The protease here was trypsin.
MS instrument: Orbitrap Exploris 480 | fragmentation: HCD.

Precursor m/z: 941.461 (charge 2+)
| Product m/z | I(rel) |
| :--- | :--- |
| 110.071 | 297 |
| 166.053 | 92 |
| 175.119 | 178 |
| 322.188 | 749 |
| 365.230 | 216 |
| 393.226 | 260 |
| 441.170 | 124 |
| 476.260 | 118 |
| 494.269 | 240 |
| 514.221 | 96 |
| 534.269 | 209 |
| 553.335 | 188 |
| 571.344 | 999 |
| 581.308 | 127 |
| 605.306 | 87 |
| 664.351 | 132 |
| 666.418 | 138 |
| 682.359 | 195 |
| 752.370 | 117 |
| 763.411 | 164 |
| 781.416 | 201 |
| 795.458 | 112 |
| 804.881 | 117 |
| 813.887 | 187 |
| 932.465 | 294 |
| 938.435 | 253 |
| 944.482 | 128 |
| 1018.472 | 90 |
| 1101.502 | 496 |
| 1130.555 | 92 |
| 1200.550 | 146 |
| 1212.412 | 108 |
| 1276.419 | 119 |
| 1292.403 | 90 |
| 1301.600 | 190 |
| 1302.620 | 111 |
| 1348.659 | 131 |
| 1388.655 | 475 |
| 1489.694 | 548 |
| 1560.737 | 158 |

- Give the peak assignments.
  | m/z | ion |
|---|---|
| 110.071 | immonium H |
| 175.119 | y1 |
| 322.188 | y2 |
| 365.230 | a4 |
| 393.226 | b4 |
| 476.260 | b5-H2O |
| 494.269 | b5 |
| 534.269 | y4 |
| 581.308 | b6 |
| 605.306 | y5 |
| 664.351 | b7-H2O |
| 682.359 | b7 |
| 752.370 | y6 |
| 763.411 | b8-H2O |
| 781.416 | b8 |
| 804.881 | y14-H2O++ |
| 813.887 | y14++ |
| 932.465 | parent-H2O++ |
| 938.435 | y8 |
| 944.482 | b9 |
| 1101.502 | y9 |
| 1130.555 | b11 |
| 1200.550 | y10 |
| 1301.600 | y11 |
| 1348.659 | b13 |
| 1388.655 | y12 |
| 1489.694 | y13 |
| 1560.737 | b15 |

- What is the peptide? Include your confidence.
  VGVHTSTVYGEFAPDFR, very high, 99%

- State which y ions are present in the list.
  y1, y2, y4, y5, y6, y8, y9, y10, y11, y12, y13 and y14.

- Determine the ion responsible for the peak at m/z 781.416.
  At m/z 781.416: b8, corresponding to the first 8 residues (VGVHTSTV), charge 1+.

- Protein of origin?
  Oxygen-dependent coproporphyrinogen-III oxidase (hemF, Q1MDJ5, Rhizobium johnstonii), residues 83 to 99 (other genes whose proteins hold it: 1).